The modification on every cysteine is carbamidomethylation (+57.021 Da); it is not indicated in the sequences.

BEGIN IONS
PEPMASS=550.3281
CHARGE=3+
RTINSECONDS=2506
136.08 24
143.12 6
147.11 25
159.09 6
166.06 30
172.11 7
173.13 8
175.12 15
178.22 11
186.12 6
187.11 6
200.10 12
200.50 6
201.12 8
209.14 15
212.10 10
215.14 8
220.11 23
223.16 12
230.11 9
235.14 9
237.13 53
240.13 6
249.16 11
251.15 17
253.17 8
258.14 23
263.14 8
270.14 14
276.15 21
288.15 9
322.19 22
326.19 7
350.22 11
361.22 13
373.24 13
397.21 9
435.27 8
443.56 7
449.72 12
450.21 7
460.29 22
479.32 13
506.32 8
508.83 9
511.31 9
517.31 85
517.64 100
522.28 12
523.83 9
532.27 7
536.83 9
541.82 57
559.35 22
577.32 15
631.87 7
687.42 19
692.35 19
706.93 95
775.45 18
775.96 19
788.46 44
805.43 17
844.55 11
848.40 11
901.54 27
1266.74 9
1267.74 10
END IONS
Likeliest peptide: VHLRPLKLDSTLEK
Confidence: 0.99
Formula: C74H129N21O21; Monoisotopic mass: 1647.9672 Da; Bonds covered: 9 of 13; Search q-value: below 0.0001; Protein: Mitochondrial inner membrane m-AAA protease component AFG3L2 (AFG3L2, Q9Y4W6); Protein positions: 489-502; Protein's organism: Homo sapiens; Observed mass: 1647.962 Da; Order not fixed by the main ion series: P5-K7, S10-L12
Peak labels: 147.11: y1, 209.14: a2, 237.13: b2, 258.14: y2-H2O, 276.15: y2, 350.22: b3, 479.32: b8 2+, 506.32: b4, 517.31: y13 3+, 517.64: y13 3+ 13C, 536.83: b9 2+, 577.32: y5, 687.42: b12 2+, 692.35: y6, 706.93: y12 2+, 775.45: y13 2+, 775.96: y13 2+ 13C, 805.43: y7, 844.55: b7

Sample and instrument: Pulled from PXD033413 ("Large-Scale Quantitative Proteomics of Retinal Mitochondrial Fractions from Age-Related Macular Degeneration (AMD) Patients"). The sample was sourced from Homo sapiens. Sample conditions: material: retinal pigment epithelium, organelle-enriched fraction; clinical group: early AMD (Minnesota Grading System stage 2). The peptides result from digestion with trypsin. Spectra from Orbitrap Fusion Lumos.